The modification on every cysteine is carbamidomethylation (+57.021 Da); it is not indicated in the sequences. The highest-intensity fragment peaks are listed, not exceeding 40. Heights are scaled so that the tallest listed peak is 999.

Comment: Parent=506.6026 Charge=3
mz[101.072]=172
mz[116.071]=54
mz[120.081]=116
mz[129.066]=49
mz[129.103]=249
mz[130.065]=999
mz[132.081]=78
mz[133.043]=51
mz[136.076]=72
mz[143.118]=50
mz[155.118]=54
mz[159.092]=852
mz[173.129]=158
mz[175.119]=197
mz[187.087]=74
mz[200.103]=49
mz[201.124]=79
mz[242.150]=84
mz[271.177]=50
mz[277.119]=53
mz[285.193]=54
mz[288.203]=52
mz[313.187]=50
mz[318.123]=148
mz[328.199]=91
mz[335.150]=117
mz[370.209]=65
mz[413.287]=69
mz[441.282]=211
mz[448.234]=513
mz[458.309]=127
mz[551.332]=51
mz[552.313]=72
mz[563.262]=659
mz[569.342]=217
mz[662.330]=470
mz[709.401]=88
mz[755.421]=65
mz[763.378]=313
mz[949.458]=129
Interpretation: KAAGLQWTVDLCR
Reliability: 0.99
Molecular formula: C66H108N20O19S
Calculated monoisotopic mass: 1516.7820 Da
Precursor mass error: +2.6 ppm
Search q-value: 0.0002
Observed mass: 1516.786 Da
Fragment ions:
101.07 → Q immonium
129.07 → internal AG
133.04 → C(cam) immonium
159.09 → W immonium
173.13 → internal TV-CO
175.12 → y1
200.10 → internal AAG
201.12 → internal TV
242.15 → internal LQ
271.18 → b3
313.19 → internal AAGL
318.12 → y2-NH3
328.20 → b4
335.15 → y2
370.21 → internal AGLQ
413.29 → a5
441.28 → b5
448.23 → y3
551.33 → b6-H2O
552.31 → b6-NH3
563.26 → y4
569.34 → b6
662.33 → y5
755.42 → b7
763.38 → y6
949.46 → y7

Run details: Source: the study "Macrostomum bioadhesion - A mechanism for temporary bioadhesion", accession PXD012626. Source organism: Macrostomum lignano. Experimental condition: strain: DV1; material: tail tissue; extract: deglycosylated. The peptides result from digestion with Lys-N. Instrument = Q Exactive; fragmentation = HCD.